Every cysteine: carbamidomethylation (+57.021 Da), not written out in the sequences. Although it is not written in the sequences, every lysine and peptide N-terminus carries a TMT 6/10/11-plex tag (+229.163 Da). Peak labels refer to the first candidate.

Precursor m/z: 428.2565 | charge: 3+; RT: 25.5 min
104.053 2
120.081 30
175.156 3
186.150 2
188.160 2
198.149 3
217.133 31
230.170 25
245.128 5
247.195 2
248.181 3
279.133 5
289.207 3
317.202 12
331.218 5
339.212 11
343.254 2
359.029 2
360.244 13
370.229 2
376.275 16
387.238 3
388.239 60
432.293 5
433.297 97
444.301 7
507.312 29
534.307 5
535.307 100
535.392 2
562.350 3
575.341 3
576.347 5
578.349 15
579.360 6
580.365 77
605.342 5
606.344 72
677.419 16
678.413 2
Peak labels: 376.28 is y1+, 433.30 is y2+, 580.37 is y3+, 677.42 is y4+, 339.21 is y4++, 317.20 is b1+, 388.24 is b2+, 535.31 is b3+, 606.34 is b4+, 562.35 is y3-H2O+, 370.23 is b2-H2O+, 289.21 is a1+, 360.24 is a2+, 507.31 is a3+, 578.35 is a4+, 217.13 is int(PF-CO), 245.13 is int(PF), 120.08 is immonium F, 230.17 is intact tag
First choice: SAFAPFGK, 0.99
Mods: only the fixed ones
Molecular formula: C56[13C]8H97N11[15N]2O14
Error: -0.8 ppm
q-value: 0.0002

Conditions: The sample originates from Gallus gallus. Recorded for this sample: strain: specific-pathogen-free chicken; material: bursa of Fabricius; fraction: 5. Protein digestion was performed with trypsin. The measurements used Q Exactive Plus as the mass spectrometer and HCD for fragmentation.